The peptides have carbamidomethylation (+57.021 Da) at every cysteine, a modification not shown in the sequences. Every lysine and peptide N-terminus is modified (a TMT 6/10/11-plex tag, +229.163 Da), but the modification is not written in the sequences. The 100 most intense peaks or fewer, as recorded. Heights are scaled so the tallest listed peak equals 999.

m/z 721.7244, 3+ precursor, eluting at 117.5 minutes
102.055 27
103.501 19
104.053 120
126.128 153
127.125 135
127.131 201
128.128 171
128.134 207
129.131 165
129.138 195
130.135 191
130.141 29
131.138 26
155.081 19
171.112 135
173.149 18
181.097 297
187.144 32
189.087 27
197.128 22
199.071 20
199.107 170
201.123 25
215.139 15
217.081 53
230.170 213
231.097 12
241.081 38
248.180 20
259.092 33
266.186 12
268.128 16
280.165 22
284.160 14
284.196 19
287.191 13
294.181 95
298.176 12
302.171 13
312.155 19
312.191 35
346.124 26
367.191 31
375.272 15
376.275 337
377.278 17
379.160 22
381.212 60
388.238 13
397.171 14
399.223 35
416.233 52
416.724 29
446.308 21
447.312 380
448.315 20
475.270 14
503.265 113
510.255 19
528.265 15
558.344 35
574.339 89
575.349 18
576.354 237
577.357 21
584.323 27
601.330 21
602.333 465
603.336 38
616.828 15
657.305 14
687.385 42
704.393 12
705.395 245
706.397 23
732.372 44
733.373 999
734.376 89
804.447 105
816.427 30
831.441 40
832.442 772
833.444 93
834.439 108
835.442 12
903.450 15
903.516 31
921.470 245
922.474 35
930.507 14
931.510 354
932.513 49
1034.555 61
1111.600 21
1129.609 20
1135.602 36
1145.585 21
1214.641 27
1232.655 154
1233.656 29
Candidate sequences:
1. GESVMVVPTLSEEEAK (99%)
Modifications: only the fixed ones; Molecular formula: C88[13C]8H161N19[15N]2O32S; Precursor mass error: -1.5 ppm; Intensity explained: 94%; Order not fixed by the main ion series: none
Assigned peaks: {"102.055": "Imm-E", "104.053": "Imm-M", "126.128": "reporter", "127.125": "reporter", "127.131": "reporter", "128.128": "reporter", "128.134": "reporter", "129.131": "reporter", "129.138": "reporter", "130.135": "reporter", "130.141": "reporter", "131.138": "reporter", "171.112": "internal-PT-28", "181.097": "internal-PT-18", "187.144": "internal-TL-28", "189.087": "internal-ES-28", "197.128": "internal-VP", "199.071": "internal-ES-18", "199.107": "internal-PT", "201.123": "internal-LS", "215.139": "internal-TL", "217.081": "internal-ES", "230.170": "tag ion", "231.097": "internal-EE-28", "241.081": "internal-EE-18", "259.092": "internal-EE", "280.165": "y3-17^2", "284.160": "internal-TLS-18", "287.191": "b1", "294.181": "internal-PTL-18", "298.176": "internal-VPT", "302.171": "internal-TLS", "312.191": "internal-PTL", "346.124": "internal-SEE", "376.275": "y1", "377.278": "y1+i", "388.238": "a2", "399.223": "internal-PTLS", "416.233": "b2", "447.312": "y2", "448.315": "y2+i", "475.270": "a3", "503.265": "b3", "528.265": "internal-PTLSE", "558.344": "y3-18", "574.339": "a4", "576.354": "y3", "577.357": "y3+i", "584.323": "b4-18", "602.333": "b4", "603.336": "b4+i", "616.828": "y9^2", "657.305": "internal-PTLSEE", "687.385": "y4-18", "705.395": "y4", "706.397": "y4+i", "733.373": "b5", "734.376": "b5+i", "804.447": "a6", "816.427": "y5-18", "832.442": "b6", "833.444": "b6+i", "834.439": "y5", "835.442": "y5+i", "903.516": "a7", "921.470": "y6", "922.474": "y6+i", "931.510": "b7", "932.513": "b7+i", "1034.555": "y7", "1111.600": "b9-18", "1129.609": "b9", "1135.602": "y8", "1214.641": "y9-18", "1232.655": "y9", "1233.656": "y9+i"}

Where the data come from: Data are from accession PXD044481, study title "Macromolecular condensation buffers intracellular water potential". The material is from Mus musculus. Sample details: material: primary lung fibroblasts; tmt channels: control, hypoosmotic, hyperosmotic, low temperature, high temperature (duplicates) mixed in one run. Proteolysis was carried out with trypsin. The measurements used Q Exactive as the mass spectrometer and HCD for fragmentation.